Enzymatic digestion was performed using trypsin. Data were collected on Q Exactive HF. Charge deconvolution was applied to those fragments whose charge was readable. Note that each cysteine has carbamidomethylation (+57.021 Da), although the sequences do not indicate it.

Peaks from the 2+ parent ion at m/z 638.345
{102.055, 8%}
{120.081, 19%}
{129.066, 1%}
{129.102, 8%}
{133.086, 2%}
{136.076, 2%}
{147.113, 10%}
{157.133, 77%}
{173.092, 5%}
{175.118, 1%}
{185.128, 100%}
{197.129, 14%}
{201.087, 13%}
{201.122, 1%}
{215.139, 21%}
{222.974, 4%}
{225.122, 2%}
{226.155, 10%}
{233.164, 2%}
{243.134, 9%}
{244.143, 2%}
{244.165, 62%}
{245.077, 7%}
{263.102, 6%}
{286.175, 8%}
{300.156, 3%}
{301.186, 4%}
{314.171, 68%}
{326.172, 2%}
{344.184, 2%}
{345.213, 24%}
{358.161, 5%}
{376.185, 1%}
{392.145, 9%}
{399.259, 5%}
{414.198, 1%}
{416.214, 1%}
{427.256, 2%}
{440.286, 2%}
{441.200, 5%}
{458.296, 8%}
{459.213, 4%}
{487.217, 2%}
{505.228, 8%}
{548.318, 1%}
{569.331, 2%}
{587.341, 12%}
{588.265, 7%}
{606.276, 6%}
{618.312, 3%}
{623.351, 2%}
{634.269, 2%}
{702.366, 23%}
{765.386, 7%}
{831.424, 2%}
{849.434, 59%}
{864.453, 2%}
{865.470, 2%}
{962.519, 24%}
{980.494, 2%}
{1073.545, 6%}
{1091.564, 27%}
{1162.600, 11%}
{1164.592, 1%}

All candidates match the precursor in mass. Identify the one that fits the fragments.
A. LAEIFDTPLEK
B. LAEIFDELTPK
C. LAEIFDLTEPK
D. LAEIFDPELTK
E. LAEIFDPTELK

B

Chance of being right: 99%
Explained peaks: 185.128 b_2, 157.133 a_2, 314.171 b_3, 244.165 y_2, 849.434 y_7, 1091.564 y_9, 345.213 y_3, 962.519 y_8, 702.366 y_6, 215.139 internal LT, 120.081 imm. F, 197.129 internal LT-H2O, 201.087 internal AE, 587.341 y_5, 1162.600 y_10, 147.113 y_1, 226.155 y_2-H2O, 392.145 internal FDE, 243.134 internal EI, 286.175 a_3, 129.102 y_1-H2O, 505.228 internal EIFD, 458.296 y_4, 102.055 imm. E, 245.077 internal DE, 1073.545 y_9-H2O, 263.102 internal FD, 358.161 internal DEL, 173.092 internal AE-CO, 399.259 a_4, 831.424 y_7-H2O, 427.256 b_4, 225.122 internal EI-H2O, 440.286 y_4-H2O, 326.172 internal ELT-H2O, 344.184 internal ELT, 569.331 y_5-H2O, 376.185 internal IFD, 416.214 y_7-H2O 2+